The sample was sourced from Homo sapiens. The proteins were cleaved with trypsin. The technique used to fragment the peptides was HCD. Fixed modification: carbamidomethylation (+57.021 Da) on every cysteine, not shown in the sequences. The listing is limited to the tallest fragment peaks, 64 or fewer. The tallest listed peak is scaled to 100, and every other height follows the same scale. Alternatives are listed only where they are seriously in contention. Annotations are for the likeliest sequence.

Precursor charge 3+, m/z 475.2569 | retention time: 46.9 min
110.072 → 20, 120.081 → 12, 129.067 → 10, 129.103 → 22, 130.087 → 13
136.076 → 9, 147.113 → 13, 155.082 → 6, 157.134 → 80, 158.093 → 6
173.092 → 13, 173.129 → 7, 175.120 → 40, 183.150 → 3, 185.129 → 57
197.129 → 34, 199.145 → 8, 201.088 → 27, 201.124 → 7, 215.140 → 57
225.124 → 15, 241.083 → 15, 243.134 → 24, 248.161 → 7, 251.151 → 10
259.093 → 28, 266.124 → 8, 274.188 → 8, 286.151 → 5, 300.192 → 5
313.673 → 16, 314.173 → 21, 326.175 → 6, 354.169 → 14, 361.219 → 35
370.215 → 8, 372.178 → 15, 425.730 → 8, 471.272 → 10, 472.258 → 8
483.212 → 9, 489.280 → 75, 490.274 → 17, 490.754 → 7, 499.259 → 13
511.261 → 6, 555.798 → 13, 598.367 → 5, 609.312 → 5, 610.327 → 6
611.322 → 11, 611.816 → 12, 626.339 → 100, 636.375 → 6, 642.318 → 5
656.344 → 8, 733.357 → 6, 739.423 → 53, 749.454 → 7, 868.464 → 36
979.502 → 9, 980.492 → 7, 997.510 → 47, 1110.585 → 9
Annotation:
m/z 175.120: y1 +R
m/z 274.188: y2 +V
m/z 361.219: y3 +S
m/z 489.280: y4 +Q
m/z 626.339: y5 +H
m/z 313.673: y5^2
m/z 739.423: y6 +L
m/z 370.215: y6^2
m/z 868.464: y7 +E
m/z 997.510: y8 +Q(deam)
m/z 499.259: y8^2
m/z 1110.585: y9 +I
m/z 555.798: y9^2
m/z 185.129: b2 +LA
m/z 314.173: b3 +E
m/z 158.093: y1-NH3
m/z 471.272: y4-H2O
m/z 472.258: y4-NH3
m/z 609.312: y5-NH3
m/z 425.730: y7-H2O^2
m/z 979.502: y8-H2O
m/z 611.322: y10-H2O^2
m/z 157.134: a2
m/z 173.092: internal-AE-CO
m/z 201.088: internal-AE
m/z 215.140: internal-EI-CO
m/z 225.124: internal-EI-H2O
m/z 241.083: internal-Q(deam)E-H2O
m/z 243.134: internal-EI
m/z 251.151: internal-LH
m/z 259.093: internal-Q(deam)E
m/z 266.124: internal-HQ
m/z 354.169: internal-EIQ(deam)-H2O
m/z 372.178: internal-EIQ(deam)
m/z 110.072: Imm-H
Putative peptide: LAEIQ(deam)ELHQSVR
Chance of being right: 99%
Mods: deamidation on Q5; Formula: C61H102N18O21; Mass error: +1.5 ppm; Neutral mass: 1422.749 Da; Residues the ladder does not order: L1-A2